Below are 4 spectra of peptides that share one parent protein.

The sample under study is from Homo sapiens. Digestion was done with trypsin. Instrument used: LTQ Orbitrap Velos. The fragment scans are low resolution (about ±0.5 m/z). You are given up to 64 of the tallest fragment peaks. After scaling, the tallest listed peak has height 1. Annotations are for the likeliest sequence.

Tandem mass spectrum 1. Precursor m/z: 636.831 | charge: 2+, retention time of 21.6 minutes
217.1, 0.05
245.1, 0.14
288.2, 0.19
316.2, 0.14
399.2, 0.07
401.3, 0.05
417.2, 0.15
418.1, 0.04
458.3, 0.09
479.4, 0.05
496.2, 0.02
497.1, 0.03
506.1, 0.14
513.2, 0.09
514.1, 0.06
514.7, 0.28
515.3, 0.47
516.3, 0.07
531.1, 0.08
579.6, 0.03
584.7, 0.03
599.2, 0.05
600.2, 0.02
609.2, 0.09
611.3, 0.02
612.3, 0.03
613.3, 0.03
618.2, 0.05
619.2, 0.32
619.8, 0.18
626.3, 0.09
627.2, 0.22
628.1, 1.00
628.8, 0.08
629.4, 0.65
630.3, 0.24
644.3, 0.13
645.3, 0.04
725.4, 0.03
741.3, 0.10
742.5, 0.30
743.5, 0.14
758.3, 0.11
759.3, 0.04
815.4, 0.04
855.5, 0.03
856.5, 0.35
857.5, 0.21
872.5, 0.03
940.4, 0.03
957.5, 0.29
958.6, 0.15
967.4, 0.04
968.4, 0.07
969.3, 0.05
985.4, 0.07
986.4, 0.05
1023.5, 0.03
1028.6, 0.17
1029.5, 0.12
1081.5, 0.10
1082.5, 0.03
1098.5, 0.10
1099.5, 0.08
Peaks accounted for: {"a2": 217.1, "b2": 245.1, "y2": 288.2, "b3": 316.2, "b4-H2O": 399.2, "y3": 401.3, "b4": 417.2, "b4 13C": 418.1, "y4": 458.3, "y9++": 479.4, "b5-H2O": 513.2, "y10++": 514.7, "y5": 515.3, "y5 13C": 516.3, "b5": 531.1, "y6-NH3": 612.3, "b6-H2O": 626.3, "b6-NH3": 627.2, "prec-H2O++": 628.1, "y6": 629.4, "y6 13C": 630.3, "b6": 644.3, "b6 13C": 645.3, "y7-NH3": 725.4, "b7-NH3": 741.3, "y7": 742.5, "y7 13C": 743.5, "b7": 758.3, "b7 13C": 759.3, "b8": 815.4, "b9-NH3": 855.5, "y8": 856.5, "y8 13C": 857.5, "b9": 872.5, "y9": 957.5, "y9 13C": 958.6, "b10-H2O": 967.4, "b10-NH3": 968.4, "b10-NH3 13C": 969.3, "b10": 985.4, "b10 13C": 986.4, "y10": 1028.6, "y10 13C": 1029.5, "b11-NH3": 1081.5, "b11-NH3 13C": 1082.5, "b11": 1098.5, "b11 13C": 1099.5}
Candidates, best first:
#1 DEATNLNGGLLR | 99%

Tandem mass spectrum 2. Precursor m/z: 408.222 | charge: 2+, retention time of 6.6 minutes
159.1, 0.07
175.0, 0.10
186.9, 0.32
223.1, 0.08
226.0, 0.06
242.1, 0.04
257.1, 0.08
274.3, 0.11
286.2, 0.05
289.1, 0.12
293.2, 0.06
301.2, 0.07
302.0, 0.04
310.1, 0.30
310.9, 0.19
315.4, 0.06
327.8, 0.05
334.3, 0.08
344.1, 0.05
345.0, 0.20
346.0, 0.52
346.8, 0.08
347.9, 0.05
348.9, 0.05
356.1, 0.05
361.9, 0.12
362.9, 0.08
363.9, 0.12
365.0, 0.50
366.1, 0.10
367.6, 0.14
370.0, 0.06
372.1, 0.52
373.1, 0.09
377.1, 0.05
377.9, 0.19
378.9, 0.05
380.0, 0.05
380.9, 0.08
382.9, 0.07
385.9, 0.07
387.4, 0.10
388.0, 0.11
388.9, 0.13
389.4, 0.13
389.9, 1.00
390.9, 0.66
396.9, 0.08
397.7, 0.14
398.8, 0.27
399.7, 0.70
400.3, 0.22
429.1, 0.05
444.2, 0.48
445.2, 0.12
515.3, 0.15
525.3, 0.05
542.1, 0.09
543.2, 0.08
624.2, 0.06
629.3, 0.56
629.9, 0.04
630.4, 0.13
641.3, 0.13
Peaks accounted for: {"a2": 159.1, "y1": 175.0, "b2": 186.9, "y2-NH3": 257.1, "b3": 301.2, "a4": 344.1, "b4": 372.1, "b4 13C": 373.1, "prec-H2O++": 399.7, "b5": 429.1, "y4": 444.2, "y4 13C": 445.2, "y5": 515.3, "b6": 542.1, "b7-NH3": 624.2, "y6": 629.3, "b7": 641.3}
Candidates, best first:
#1 GENAGLVR | 99%

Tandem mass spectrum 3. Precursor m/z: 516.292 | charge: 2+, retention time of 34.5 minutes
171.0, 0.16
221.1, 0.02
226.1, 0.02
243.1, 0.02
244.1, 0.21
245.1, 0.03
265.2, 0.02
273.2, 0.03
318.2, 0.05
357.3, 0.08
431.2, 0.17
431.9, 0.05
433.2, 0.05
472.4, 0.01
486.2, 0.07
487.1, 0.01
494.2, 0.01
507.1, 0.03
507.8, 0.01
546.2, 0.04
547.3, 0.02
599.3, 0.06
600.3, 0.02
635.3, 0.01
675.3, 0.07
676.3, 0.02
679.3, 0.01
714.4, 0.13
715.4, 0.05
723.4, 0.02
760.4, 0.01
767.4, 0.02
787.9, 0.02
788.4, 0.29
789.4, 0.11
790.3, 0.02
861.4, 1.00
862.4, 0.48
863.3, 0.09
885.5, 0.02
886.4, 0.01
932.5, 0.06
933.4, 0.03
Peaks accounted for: {"b2": 171.0, "y2": 244.1, "b3": 318.2, "y3": 357.3, "y7++": 431.2, "b4": 433.2, "y4": 486.2, "y4 13C": 487.1, "b5": 546.2, "b5 13C": 547.3, "y5": 599.3, "y5 13C": 600.3, "b6": 675.3, "b6 13C": 676.3, "y6": 714.4, "y6 13C": 715.4, "b7": 788.4, "b7 13C": 789.4, "y7": 861.4, "y7 13C": 862.4, "b8": 885.5, "b8 13C": 886.4, "y8": 932.5, "y8 13C": 933.4}
Candidates, best first:
#1 VAFDLEIPK | 99%

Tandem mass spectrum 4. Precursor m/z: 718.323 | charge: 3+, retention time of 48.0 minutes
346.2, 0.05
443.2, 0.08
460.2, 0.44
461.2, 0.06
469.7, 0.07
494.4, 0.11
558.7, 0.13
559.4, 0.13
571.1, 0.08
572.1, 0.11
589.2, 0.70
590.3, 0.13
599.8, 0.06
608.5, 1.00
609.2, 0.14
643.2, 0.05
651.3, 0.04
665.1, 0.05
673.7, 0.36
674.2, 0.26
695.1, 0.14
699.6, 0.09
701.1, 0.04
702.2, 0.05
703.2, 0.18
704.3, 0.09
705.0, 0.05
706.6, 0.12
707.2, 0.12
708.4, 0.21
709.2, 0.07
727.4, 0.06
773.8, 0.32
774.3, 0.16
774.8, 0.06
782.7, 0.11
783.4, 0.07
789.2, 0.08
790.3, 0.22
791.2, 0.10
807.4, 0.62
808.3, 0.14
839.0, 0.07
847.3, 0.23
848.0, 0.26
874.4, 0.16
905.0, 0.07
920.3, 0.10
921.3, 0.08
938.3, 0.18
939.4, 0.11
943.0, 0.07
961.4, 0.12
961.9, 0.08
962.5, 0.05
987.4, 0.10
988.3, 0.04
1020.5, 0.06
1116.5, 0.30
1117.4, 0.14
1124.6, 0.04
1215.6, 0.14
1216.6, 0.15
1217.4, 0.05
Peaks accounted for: {"y3": 346.2, "y4-NH3": 443.2, "y4": 460.2, "y4 13C": 461.2, "y8++": 469.7, "b8++": 494.4, "b9++": 558.7, "y5": 589.2, "y5 13C": 590.3, "b10++": 608.5, "b11++": 673.7, "y6-H2O": 702.2, "y6-NH3": 703.2, "y6-NH3 13C": 704.3, "b12-H2O++": 708.4, "b6": 727.4, "b13-H2O++": 773.8, "b13++": 782.7, "y7-H2O": 789.2, "y7-NH3": 790.3, "y7-NH3 13C": 791.2, "y7": 807.4, "y7 13C": 808.3, "b14++": 847.3, "b7": 874.4, "y8-H2O": 920.3, "y8": 938.3, "y8 13C": 939.4, "b16++": 961.4, "b8": 987.4, "b8 13C": 988.3, "y9-NH3": 1020.5, "b9": 1116.5, "b9 13C": 1117.4, "b10": 1215.6}
Candidates, best first:
#1 HNVDFNFLEVMSMENNGR | 99%

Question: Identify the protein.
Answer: Inter-alpha-trypsin inhibitor heavy chain H1 (ITIH1, P19827).

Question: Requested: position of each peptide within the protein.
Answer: VAFDLEIPK (85-93), GENAGLVR (130-137), DEATNLNGGLLR (365-376), HNVDFNFLEVMSMENNGR (437-454).

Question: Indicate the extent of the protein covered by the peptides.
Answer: They cover 5% of the protein, 47 of its 911 residues.